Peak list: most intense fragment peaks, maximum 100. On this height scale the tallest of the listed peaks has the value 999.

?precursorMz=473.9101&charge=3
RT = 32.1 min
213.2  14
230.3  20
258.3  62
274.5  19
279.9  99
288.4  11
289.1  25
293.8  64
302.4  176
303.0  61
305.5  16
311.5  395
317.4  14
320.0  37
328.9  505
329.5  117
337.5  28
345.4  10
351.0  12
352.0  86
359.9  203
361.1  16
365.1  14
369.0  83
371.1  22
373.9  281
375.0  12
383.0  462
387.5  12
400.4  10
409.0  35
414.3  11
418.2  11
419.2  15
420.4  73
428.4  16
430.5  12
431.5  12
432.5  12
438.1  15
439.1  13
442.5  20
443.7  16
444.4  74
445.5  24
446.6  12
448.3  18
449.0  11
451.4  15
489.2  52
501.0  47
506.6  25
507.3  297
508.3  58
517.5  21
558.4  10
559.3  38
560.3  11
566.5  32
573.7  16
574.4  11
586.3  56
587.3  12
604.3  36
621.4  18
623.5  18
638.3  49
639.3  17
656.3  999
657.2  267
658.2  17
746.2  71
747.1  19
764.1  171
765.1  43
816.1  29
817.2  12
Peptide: [iTRAQ8plex]-DSPC[Carbamidomethyl]PDGIVR
Confidence: 0.99
Mods: an iTRAQ 8-plex tag on the N-terminus and carbamidomethylation on C4
Formula: C52[13C]7H98N17[15N]O20S
Matched intensity: 53%
Stretches of unproven order: I8-R10
Fragment matches: y5 2+ at 279.9; y6 2+ at 328.9; b4 2+ at 383.0; y7 2+ at 409.0; b1 at 420.4; y4 at 444.4; y4 isotope at 445.5; y9 2+ at 501.0; b2 at 507.3; b7 2+ at 517.5; y5 at 559.3; y5 isotope at 560.3; b3-H2O at 586.3; b3-H2O isotope at 587.3; b3 at 604.3; y6 at 656.3; y6 isotope at 657.2

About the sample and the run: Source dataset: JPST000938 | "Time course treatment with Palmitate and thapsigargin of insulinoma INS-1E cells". The biological source of the sample is Rattus rattus. Sample conditions: material: INS-1E insulinoma cells; strain: INS-1E. The proteins had been digested by trypsin. Spectra were recorded on LTQ Orbitrap Velos using CID fragmentation. Fragments were measured at unit resolution, so match them within 0.5 m/z.